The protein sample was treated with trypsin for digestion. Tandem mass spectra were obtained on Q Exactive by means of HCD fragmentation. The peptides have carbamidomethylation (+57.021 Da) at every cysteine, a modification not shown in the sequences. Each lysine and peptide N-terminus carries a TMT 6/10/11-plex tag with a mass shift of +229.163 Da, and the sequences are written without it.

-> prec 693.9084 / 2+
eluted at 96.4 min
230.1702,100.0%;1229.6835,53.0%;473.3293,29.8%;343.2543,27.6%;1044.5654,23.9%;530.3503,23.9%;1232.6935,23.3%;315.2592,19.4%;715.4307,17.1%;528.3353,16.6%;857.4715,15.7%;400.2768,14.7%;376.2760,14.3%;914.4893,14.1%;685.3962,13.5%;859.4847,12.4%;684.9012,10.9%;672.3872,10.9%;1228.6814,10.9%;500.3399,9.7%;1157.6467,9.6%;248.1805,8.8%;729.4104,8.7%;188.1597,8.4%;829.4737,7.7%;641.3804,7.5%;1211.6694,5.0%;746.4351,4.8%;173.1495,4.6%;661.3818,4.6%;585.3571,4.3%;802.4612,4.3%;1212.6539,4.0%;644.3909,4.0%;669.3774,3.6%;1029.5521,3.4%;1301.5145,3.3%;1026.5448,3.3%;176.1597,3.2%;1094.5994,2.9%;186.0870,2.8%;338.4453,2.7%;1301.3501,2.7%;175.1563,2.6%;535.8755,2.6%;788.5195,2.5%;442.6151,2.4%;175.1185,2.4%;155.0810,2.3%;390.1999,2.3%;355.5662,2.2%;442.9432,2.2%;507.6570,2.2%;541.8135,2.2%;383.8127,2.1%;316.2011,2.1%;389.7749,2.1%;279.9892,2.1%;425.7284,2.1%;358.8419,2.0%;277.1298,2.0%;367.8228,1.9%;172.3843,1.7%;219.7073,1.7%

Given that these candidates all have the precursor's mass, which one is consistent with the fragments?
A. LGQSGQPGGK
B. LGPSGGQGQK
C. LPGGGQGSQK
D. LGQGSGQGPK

D, peptide LGQGSGQGPK. Number of matched b and y ions: 8 for A, 6 for B, 3 for C and 15 for D.

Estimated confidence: 0.99
Assigned peaks:
376.2760 y1
473.3293 y2
530.3503 y3
715.4307 y5
802.4612 y6
859.4847 y7
1044.5654 y9
343.2543 b1
400.2768 b2
528.3353 b3
585.3571 b4
672.3872 b5
729.4104 b6
857.4715 b7
914.4893 b8
641.3804 y4-NH3
1026.5448 y9-H2O
315.2592 a1
500.3399 a3
644.3909 a5
829.4737 a7
684.9012 prec-H2O(2+)
685.3962 prec-NH3(2+)
155.0810 int(GP)
186.0870 int(GQ)
230.1702 intact tag